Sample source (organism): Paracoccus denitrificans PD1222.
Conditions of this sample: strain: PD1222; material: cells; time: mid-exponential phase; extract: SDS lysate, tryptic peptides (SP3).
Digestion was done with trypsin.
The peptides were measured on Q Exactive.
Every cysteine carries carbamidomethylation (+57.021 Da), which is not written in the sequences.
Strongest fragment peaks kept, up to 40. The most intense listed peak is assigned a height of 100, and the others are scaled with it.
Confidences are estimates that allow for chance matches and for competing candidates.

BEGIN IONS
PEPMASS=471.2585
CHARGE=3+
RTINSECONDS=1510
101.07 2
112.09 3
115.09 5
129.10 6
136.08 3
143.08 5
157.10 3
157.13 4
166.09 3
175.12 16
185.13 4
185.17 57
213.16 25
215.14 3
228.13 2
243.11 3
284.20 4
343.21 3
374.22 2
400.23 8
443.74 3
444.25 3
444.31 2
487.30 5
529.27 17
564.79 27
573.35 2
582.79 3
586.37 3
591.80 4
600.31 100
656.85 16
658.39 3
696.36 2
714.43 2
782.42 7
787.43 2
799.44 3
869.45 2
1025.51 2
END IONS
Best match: VLAAGNSPEELRR
Confidence: secure, 99%
Also possible: none in contention
Formula: C59H102N20O20 | Monoisotopic mass: 1410.7579 Da | Precursor error: -3.0 ppm | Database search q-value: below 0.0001 | Source protein: Polysaccharide export protein (Pden_1559, A1B2B5) | Protein positions: 147-159 | Taxon: Paracoccus denitrificans | Neutral mass: 1410.754 Da | Order taken from the database: G5-N6, P8-E9, L11-R12
Marked peaks: 600.31 -> y11^2, 185.17 -> a2, 564.79 -> y10^2, 213.16 -> b2, 529.27 -> y9^2, 656.85 -> y12^2, 175.12 -> y1, 400.23 -> y6^2, 782.42 -> y6-NH3, 143.08 -> int. AA, 115.09 -> int. AA-CO, 284.20 -> b3, 591.80 -> y11-NH3^2, 157.13 -> int. LA-CO, 185.13 -> int. LA, 443.74 -> y7^2, 112.09 -> imm(R-NH3), 243.11 -> int. AGN, 799.44 -> y6, 444.31 -> y3, 869.45 -> y7-NH3, 573.35 -> y4